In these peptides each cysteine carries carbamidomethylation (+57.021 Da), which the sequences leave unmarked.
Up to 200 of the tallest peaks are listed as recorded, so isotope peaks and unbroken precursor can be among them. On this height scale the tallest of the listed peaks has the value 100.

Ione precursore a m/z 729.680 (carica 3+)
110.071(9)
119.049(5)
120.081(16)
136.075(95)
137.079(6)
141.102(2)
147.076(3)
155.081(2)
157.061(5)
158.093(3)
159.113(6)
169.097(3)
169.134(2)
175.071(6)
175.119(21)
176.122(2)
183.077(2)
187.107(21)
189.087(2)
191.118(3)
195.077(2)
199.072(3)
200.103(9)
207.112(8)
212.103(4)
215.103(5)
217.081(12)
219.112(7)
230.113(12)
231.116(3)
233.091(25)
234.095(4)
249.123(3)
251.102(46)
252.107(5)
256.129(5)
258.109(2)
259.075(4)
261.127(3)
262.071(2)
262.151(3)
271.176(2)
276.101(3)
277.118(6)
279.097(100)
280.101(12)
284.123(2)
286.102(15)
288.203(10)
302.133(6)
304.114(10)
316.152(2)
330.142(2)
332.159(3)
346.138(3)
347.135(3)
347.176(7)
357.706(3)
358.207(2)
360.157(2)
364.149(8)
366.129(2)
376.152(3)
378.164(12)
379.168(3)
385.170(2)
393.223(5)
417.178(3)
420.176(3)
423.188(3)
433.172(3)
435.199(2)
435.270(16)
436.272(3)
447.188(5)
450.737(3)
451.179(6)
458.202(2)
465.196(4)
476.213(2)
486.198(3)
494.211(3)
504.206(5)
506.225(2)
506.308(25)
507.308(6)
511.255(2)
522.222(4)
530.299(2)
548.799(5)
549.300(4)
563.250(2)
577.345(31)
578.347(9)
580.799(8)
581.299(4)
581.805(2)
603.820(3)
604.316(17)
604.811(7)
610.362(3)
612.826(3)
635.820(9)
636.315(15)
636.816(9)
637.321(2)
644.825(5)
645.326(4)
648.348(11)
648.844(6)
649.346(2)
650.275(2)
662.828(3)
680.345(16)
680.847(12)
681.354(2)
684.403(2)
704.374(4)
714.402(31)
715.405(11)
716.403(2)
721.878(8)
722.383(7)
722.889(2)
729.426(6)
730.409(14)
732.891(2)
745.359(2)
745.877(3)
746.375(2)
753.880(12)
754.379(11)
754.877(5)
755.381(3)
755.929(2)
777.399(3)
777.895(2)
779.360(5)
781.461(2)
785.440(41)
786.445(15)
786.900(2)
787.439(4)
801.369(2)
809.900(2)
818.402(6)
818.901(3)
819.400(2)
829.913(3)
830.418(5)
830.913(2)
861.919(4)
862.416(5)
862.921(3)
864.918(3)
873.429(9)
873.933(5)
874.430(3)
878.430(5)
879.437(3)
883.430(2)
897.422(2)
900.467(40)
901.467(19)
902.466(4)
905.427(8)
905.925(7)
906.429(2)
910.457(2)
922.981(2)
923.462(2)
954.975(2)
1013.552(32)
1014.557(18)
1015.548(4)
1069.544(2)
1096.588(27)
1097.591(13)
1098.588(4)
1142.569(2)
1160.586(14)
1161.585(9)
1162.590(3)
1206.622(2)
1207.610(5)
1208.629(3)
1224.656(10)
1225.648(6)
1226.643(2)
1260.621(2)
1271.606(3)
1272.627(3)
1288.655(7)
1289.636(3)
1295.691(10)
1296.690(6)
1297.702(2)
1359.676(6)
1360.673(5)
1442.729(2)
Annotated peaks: 175.12 y1 +R, 288.20 y2 +L, 435.27 y3 +F, 506.31 y4 +A, 577.35 y5 +A, 714.40 y6 +H, 357.71 y6 2+, 785.44 y7 +A, 393.22 y7 2+, 900.47 y8 +D, 450.74 y8 2+, 1013.55 y9 +L, 1160.59 y10 +M(ox), 580.80 y10 2+, 1288.66 y11 +Q, 644.83 y11 2+, 1359.68 y12 +A, 680.35 y12 2+, 753.88 y13 2+ +F, 818.40 y14 2+ +E, 861.92 y15 2+ +S, 905.43 y16 2+ +S, 279.10 b2 +YD, 378.16 b3 +V, 465.20 b4 +S, 158.09 y1-NH3, 271.18 y2-NH3, 1096.59 y10-CH4SO, 1142.57 y10-H2O, 548.80 y10-CH4SO 2+, 612.83 y11-CH4SO 2+, 635.82 y11-H2O 2+, 636.32 y11-NH3 2+, 1295.69 y12-CH4SO, 648.35 y12-CH4SO 2+, 721.88 y13-CH4SO 2+, 745.36 y13-NH3 2+, 829.91 y15-CH4SO 2+, 873.43 y16-CH4SO 2+, 360.16 b3-H2O, 447.19 b4-H2O, 251.10 a2, 147.08 int SS-CO, 157.06 int SS-H2O, 159.11 int VS-CO, 169.10 int VS-H2O, 175.07 int SS, 187.11 int VS, 189.09 int SE-CO, 191.12 int FA-CO, 199.07 int SE-H2O, 200.10 int AQ, 215.10 int DV, 217.08 int SE, 219.11 int FA, 249.12 int EF-CO, 261.13 int M(ox)L, 276.10 int QM(ox), 277.12 int EF, 284.12 int DVS-H2O, 286.10 int SSE-H2O, 302.13 int DVS, 304.11 int SSE, 346.14 int SEF-H2O, 347.14 int AQM(ox), 364.15 int SEF, 376.15 int M(ox)LD, 451.18 int SSEF, 476.21 int EFAQ, 110.07 H immonium, 120.08 F immonium, 136.08 Y immonium, 137.08 Y immonium iso1, 176.12 y1 iso1, 252.11 a2 iso1, 280.10 b2 iso1, 358.21 y6 2+ iso1, 379.17 b3 iso1, 436.27 y3 iso1, 507.31 y4 iso1, 549.30 y10-CH4SO 2+ iso1, 578.35 y5 iso1, 581.30 y10 2+ iso1, 581.81 y10 2+ iso2, 636.82 y11-NH3 2+ iso1, 637.32 y11-NH3 2+ iso2, 645.33 y11 2+ iso1, 648.84 y12-CH4SO 2+ iso1, 649.35 y12-CH4SO 2+ iso2, 680.85 y12 2+ iso1, 681.35 y12 2+ iso2, 715.41 y6 iso1, 716.40 y6 iso2, 722.38 y13-CH4SO 2+ iso1, 722.89 y13-CH4SO 2+ iso2, 754.38 y13 2+ iso1, 754.88 y13 2+ iso2, 755.38 y13 2+ iso3, 786.45 y7 iso1, 818.90 y14 2+ iso1, 819.40 y14 2+ iso2, 830.42 y15-CH4SO 2+ iso1, 830.91 y15-CH4SO 2+ iso2, 862.42 y15 2+ iso1, 862.92 y15 2+ iso2, 873.93 y16-CH4SO 2+ iso1, 874.43 y16-CH4SO 2+ iso2, 901.47 y8 iso1, 902.47 y8 iso2, 905.93 y16 2+ iso1, 906.43 y16 2+ iso2, 1014.56 y9 iso1, 1097.59 y10-CH4SO iso1, 1098.59 y10-CH4SO iso2, 1161.59 y10 iso1, 1162.59 y10 iso2, 1296.69 y12-CH4SO iso1, 1297.70 y12-CH4SO iso2, 1360.67 y12 iso1
Leading candidate: YDVSSEFAQM(ox)LDAHAAFLR
Match probability: 99%
Runners-up: n/a
Modified residues: oxidation on M10
Theoretical neutral mass: 2186.0103 Da
Intensity explained: 79%
Bond coverage: 17 of 18
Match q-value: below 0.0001
Precursor neutral mass: 2186.018 Da

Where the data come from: The proteins underwent trypsin digestion. Precursors were fragmented using HCD; instrument: Q Exactive.